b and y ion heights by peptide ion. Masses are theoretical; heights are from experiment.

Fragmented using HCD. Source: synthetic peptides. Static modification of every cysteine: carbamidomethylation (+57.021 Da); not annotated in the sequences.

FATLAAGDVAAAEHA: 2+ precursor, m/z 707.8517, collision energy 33
219.113 : 69.4 = b2
227.114 : 65.4 = y2
320.160 : 69.8 = b3
356.156 : 24.6 = y3
427.194 : 30.9 = y4
433.245 : 9.9 = b4
498.231 : 34.9 = y5
504.282 : 9.0 = b5
569.268 : 39.6 = y6
575.319 : 6.0 = b6
668.336 : 21.6 = y7
783.363 : 11.1 = y8
840.385 : 81.9 = y9
911.422 : 95.8 = y10
982.459 : 100.0 = y11
1095.543 : 20.2 = y12
1196.591 : 11.8 = y13

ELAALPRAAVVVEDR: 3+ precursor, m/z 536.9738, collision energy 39
175.119 : 44.2 = y1
243.134 : 11.1 = b2
259.632 : 1.0 = y4²⁺
290.146 : 37.5 = y2
309.166 : 0.7 = y5²⁺
314.171 : 3.2 = b3
385.208 : 0.8 = b4
419.188 : 12.0 = y3
507.788 : 3.4 = y9²⁺
518.257 : 22.3 = y4
556.315 : 78.2 = y10²⁺
612.857 : 39.3 = y11²⁺
617.325 : 18.7 = y5
648.375 : 56.5 = y12²⁺
683.894 : 100.0 = y13²⁺
716.394 : 6.4 = y6
740.436 : 4.8 = y14²⁺
787.431 : 5.0 = y7
822.483 : 4.0 = b8
858.468 : 11.0 = y8
893.520 : 0.5 = b9
992.589 : 0.7 = b10

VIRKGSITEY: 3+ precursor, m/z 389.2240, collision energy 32
182.081 : 100.0 = y1
213.160 : 6.4 = b2
321.208 : 2.7 = b6²⁺
369.261 : 9.6 = b3
377.750 : 5.0 = b7²⁺
428.274 : 10.2 = b8²⁺
492.795 : 3.6 = b9²⁺
497.356 : 4.2 = b4
554.377 : 7.0 = b5
641.409 : 17.0 = b6
754.493 : 5.4 = b7
855.541 : 4.5 = b8

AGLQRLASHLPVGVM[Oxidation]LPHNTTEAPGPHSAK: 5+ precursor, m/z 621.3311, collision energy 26
129.066 : 1.1 = b2
147.113 : 7.0 = y1
218.150 : 2.0 = y2
242.150 : 10.4 = b3
270.150 : 3.4 = y5²⁺
305.182 : 2.8 = y3
347.188 : 64.3 = y7²⁺
382.706 : 15.7 = y8²⁺
467.764 : 68.8 = b9²⁺
516.289 : 2.5 = b15³⁺
524.307 : 91.8 = b10²⁺
539.294 : 9.6 = y5
548.275 : 2.9 = y11²⁺
572.833 : 2.4 = b11²⁺
596.315 : 14.0 = y6
620.640 : 4.8 = y18³⁺
650.878 : 4.8 = b13²⁺
653.663 : 5.1 = y19³⁺
673.826 : 6.5 = y13²⁺
686.014 : 100.0 = y20³⁺
693.368 : 36.2 = y7
700.412 : 3.6 = b14²⁺
703.718 : 4.2 = b20³⁺
722.352 : 8.5 = y14²⁺
723.709 : 6.2 = y21³⁺
737.400 : 7.9 = b21³⁺
764.405 : 5.6 = y8
780.414 : 23.9 = b22³⁺
797.463 : 3.9 = b8
804.094 : 19.0 = b23³⁺
852.412 : 3.8 = y16²⁺
930.457 : 16.5 = y18²⁺
934.522 : 11.5 = b9
1047.606 : 14.1 = b10

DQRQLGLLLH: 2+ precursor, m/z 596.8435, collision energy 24
156.077 : 76.0 = y1
244.093 : 0.8 = b2
269.161 : 20.9 = y2
382.245 : 7.0 = y3
400.194 : 1.8 = b3
406.225 : 2.6 = b7²⁺
462.767 : 7.6 = b8²⁺
475.301 : 1.1 = y8²⁺
495.329 : 1.1 = y4
519.309 : 3.5 = b9²⁺
528.253 : 1.2 = b4
539.330 : 100.0 = y9²⁺
552.350 : 3.4 = y5
641.337 : 3.1 = b5
665.434 : 1.0 = y6
698.358 : 1.2 = b6
793.493 : 0.7 = y7
811.442 : 9.2 = b7
924.526 : 21.1 = b8
1037.610 : 47.6 = b9

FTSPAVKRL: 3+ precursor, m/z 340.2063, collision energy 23
132.102 : 0.3 = y1
208.653 : 0.1 = y3²⁺
249.123 : 3.8 = b2
258.187 : 0.6 = y4²⁺
288.203 : 1.4 = y2
293.705 : 3.6 = y5²⁺
336.155 : 0.2 = b3
342.232 : 100.0 = y6²⁺
385.748 : 55.9 = y7²⁺
416.298 : 7.9 = y3
433.208 : 0.4 = b4
436.272 : 60.6 = y8²⁺
504.245 : 0.7 = b5
515.366 : 8.6 = y4
586.404 : 11.0 = y5
683.456 : 21.8 = y6
770.488 : 0.5 = y7

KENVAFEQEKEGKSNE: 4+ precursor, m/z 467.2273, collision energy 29
148.060 : 16.6 = y1
258.145 : 6.1 = b2
262.103 : 2.6 = y2
349.135 : 2.9 = y3
372.188 : 27.7 = b3
396.198 : 2.4 = y7²⁺
442.205 : 6.7 = y11³⁺
471.256 : 73.6 = b4
524.749 : 11.3 = y9²⁺
534.252 : 6.5 = y5
542.293 : 17.1 = b5
589.270 : 28.6 = y10²⁺
662.804 : 100.0 = y11²⁺
663.294 : 71.9 = y6
698.323 : 12.6 = y12²⁺
791.389 : 7.1 = y7
920.432 : 4.1 = y8
1177.533 : 2.5 = y10

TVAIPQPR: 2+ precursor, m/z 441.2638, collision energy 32
175.119 : 2.0 = y1
201.123 : 45.5 = b2
249.145 : 6.6 = y4²⁺
272.160 : 36.4 = b3
305.687 : 0.4 = y5²⁺
385.245 : 0.6 = b4
400.230 : 1.4 = y3
497.283 : 85.7 = y4
610.356 : 11.8 = b6
610.367 : 11.8 = y5
681.404 : 100.0 = y6
780.473 : 1.2 = y7

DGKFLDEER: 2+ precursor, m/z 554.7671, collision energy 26
173.056 : 1.0 = b2
175.119 : 8.7 = y1
301.151 : 17.7 = b3
304.162 : 22.2 = y2
404.695 : 0.3 = y6²⁺
433.204 : 24.7 = y3
448.219 : 30.8 = b4
468.743 : 28.7 = y7²⁺
497.254 : 66.2 = y8²⁺
548.231 : 36.7 = y4
561.303 : 14.3 = b5
661.315 : 63.9 = y5
676.330 : 10.4 = b6
805.373 : 4.9 = b7
808.384 : 100.0 = y6
936.479 : 1.1 = y7

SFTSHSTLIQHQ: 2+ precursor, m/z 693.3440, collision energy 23
147.076 : 13.4 = y1
235.108 : 16.6 = b2
284.135 : 48.6 = y2
412.194 : 26.5 = y3
482.254 : 25.2 = y8²⁺
525.278 : 24.2 = y4
525.770 : 11.9 = y9²⁺
560.246 : 32.2 = b5
576.294 : 49.1 = y10²⁺
620.309 : 100.0 = b11²⁺
638.362 : 20.6 = y5
739.410 : 17.7 = y6
826.442 : 37.9 = y7
861.410 : 31.5 = b8
963.501 : 21.1 = y8
974.494 : 49.0 = b9
1050.533 : 13.8 = y9
1102.553 : 81.2 = b10
1239.612 : 15.1 = b11

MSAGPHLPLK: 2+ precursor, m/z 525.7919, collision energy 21
147.113 : 55.5 = y1
219.080 : 64.3 = b2
357.250 : 84.8 = y3
381.237 : 20.7 = y7²⁺
416.756 : 96.5 = y8²⁺
460.272 : 100.0 = y9²⁺
694.334 : 97.3 = b7
704.445 : 47.4 = y6
761.467 : 64.0 = y7
904.471 : 91.0 = b9
919.536 : 93.6 = y9

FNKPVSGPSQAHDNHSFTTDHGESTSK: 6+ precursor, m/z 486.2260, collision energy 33
147.113 : 57.9 = y1
234.145 : 41.6 = y2
249.121 : 5.1 = y7³⁺
262.119 : 33.0 = b2
335.193 : 13.3 = y3
365.698 : 4.7 = b7²⁺
373.177 : 61.9 = y7²⁺
390.214 : 13.5 = b3
422.225 : 42.4 = y4
430.691 : 27.1 = y8²⁺
481.215 : 22.9 = y9²⁺
487.266 : 53.6 = b4
516.562 : 17.1 = y14³⁺
531.739 : 54.5 = y10²⁺
551.267 : 18.2 = y5
554.905 : 9.9 = y15³⁺
600.591 : 33.3 = y16³⁺
605.273 : 38.0 = y11²⁺
608.289 : 100.0 = y6
624.270 : 36.3 = y17³⁺
648.789 : 44.1 = y12²⁺
666.956 : 11.8 = y18³⁺
695.967 : 41.8 = y19³⁺
717.318 : 10.0 = y13²⁺
728.318 : 28.9 = y20³⁺
745.348 : 42.0 = y7
747.325 : 24.5 = y21³⁺
774.340 : 12.2 = y14²⁺
776.336 : 32.1 = y22³⁺
831.853 : 16.9 = y15²⁺
860.374 : 26.5 = y8
900.383 : 17.0 = y16²⁺
935.901 : 16.0 = y17²⁺
961.422 : 22.0 = y9
1062.470 : 18.6 = y10
1209.538 : 8.2 = y11
1296.570 : 9.3 = y12

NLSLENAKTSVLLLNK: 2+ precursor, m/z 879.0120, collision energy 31
147.113 : 100.0 = y1
228.134 : 80.6 = b2
261.156 : 83.4 = y2
315.166 : 21.0 = b3
374.240 : 45.8 = y3
487.324 : 30.1 = y4
557.293 : 10.7 = b5
600.408 : 17.8 = y5
665.390 : 15.4 = y12²⁺
721.932 : 16.4 = y13²⁺
742.373 : 21.7 = b7
765.448 : 33.0 = y14²⁺
786.508 : 17.7 = y7
887.556 : 25.5 = y8
1015.651 : 30.1 = y9
1157.616 : 22.8 = b11
1200.731 : 37.2 = y11
1329.774 : 33.8 = y12
1442.858 : 12.3 = y13
1529.890 : 17.0 = y14